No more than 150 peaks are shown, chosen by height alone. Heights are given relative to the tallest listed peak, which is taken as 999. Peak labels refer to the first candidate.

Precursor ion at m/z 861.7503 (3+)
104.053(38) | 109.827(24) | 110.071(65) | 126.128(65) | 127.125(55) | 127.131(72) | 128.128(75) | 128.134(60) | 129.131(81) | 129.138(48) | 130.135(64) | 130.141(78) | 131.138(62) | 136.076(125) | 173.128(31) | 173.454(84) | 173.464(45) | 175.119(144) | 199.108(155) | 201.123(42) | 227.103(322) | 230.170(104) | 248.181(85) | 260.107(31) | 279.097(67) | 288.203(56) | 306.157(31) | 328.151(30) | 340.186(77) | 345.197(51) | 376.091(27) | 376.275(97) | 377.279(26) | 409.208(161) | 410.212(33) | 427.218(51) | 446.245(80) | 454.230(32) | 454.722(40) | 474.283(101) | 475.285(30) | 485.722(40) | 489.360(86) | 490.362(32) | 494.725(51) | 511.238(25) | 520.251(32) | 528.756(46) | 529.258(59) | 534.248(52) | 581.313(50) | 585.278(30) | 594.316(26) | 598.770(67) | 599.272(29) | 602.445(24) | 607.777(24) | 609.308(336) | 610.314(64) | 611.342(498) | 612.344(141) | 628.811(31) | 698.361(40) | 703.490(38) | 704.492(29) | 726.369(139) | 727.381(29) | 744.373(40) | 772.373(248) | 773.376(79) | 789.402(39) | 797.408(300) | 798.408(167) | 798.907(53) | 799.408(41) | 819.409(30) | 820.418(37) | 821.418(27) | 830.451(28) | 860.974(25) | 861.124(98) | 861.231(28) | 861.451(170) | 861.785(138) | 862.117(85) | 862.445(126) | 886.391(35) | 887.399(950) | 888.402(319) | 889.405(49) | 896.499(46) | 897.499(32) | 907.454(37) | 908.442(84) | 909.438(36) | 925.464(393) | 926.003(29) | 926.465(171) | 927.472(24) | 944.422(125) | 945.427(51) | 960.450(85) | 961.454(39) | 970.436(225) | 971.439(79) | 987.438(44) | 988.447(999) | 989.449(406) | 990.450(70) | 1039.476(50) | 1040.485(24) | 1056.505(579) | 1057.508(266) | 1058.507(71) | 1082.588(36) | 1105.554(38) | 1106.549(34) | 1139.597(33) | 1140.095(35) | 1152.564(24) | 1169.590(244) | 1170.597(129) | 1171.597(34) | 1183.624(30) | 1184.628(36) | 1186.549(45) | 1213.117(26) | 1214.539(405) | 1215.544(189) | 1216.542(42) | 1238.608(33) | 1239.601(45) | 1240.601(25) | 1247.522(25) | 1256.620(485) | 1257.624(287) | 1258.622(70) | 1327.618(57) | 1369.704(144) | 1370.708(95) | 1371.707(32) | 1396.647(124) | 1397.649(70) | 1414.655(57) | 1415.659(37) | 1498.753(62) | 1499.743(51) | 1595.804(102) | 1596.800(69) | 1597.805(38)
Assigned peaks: 175.12: y1, 288.20: y2, 474.28: y3, 611.34: y4, 726.37: y5, 797.41: y6, 925.46: y7, 1056.51: y8, 528.76: y8²⁺, 1169.59: y9, 1256.62: y10, 628.81: y10²⁺, 1369.70: y11, 1498.75: y12, 1595.80: y13, 345.20: b1, 446.25: b2, 609.31: b3, 772.37: b4, 887.40: b5, 988.45: b6, 1214.54: b8, 1327.62: b9, 1414.66: b10, 594.32: y4-NH3, 907.45: y7-H2O, 908.44: y7-NH3, 454.23: y7-H2O²⁺, 454.72: y7-NH3²⁺, 1039.48: y8-NH3, 1152.56: y9-NH3, 1238.61: y10-H2O, 1239.60: y10-NH3, 789.40: y13-H2O²⁺, 970.44: b6-H2O, 1396.65: b10-H2O, 581.31: a3, 744.37: a4, 960.45: a6, 1186.55: a8, 173.13: internal LS-CO, 199.11: internal TP, 201.12: internal LS, 227.10: internal PE, 260.11: internal MQ, 279.10: internal YD, 328.15: internal TPE, 340.19: internal PEL, 427.22: internal PELS, 104.05: M immonium, 110.07: H immonium, 136.08: Y immonium, 230.17: intact tag, 126.13: reporter ion, 127.13: reporter ion, 127.13: reporter ion, 128.13: reporter ion, 128.13: reporter ion, 129.13: reporter ion, 129.14: reporter ion, 130.14: reporter ion, 130.14: reporter ion, 131.14: reporter ion, 475.29: y3 M+1, 529.26: y8²⁺ M+1, 610.31: b3 M+1, 612.34: y4 M+1, 773.38: b4 M+1, 798.41: y6 M+1, 799.41: y6 M+2, 888.40: b5 M+1, 889.41: b5 M+2, 909.44: y7-NH3 M+1, 926.47: y7 M+1, 927.47: y7 M+2, 961.45: a6 M+1, 971.44: b6-H2O M+1, 989.45: b6 M+1, 990.45: b6 M+2, 1040.49: y8-NH3 M+1, 1057.51: y8 M+1, 1058.51: y8 M+2, 1170.60: y9 M+1, 1171.60: y9 M+2, 1215.54: b8 M+1, 1216.54: b8 M+2, 1240.60: y10-NH3 M+1, 1257.62: y10 M+1, 1258.62: y10 M+2, 1370.71: y11 M+1, 1371.71: y11 M+2, 1397.65: b10-H2O M+1, 1415.66: b10 M+1, 1596.80: y13 M+1, 1597.81: y13 M+2
Interpretation: [TMT6plex]-DTYYDTPELSLMQADHWLR
Reliability: 99%
Monoisotopic mass: 2582.2314 Da
Precursor mass error: -0.9 ppm
Backbone bonds with an ion: 18 of 18
Neutral mass: 2582.229 Da
Residues whose order the peaks leave open: none

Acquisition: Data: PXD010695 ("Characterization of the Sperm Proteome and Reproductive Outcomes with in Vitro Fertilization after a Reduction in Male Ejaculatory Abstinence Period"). Derived from Homo sapiens. Sample details: material: sperm from semen; clinical group: normal. The digestion used trypsin. How were the spectra acquired? On Orbitrap Fusion, using HCD.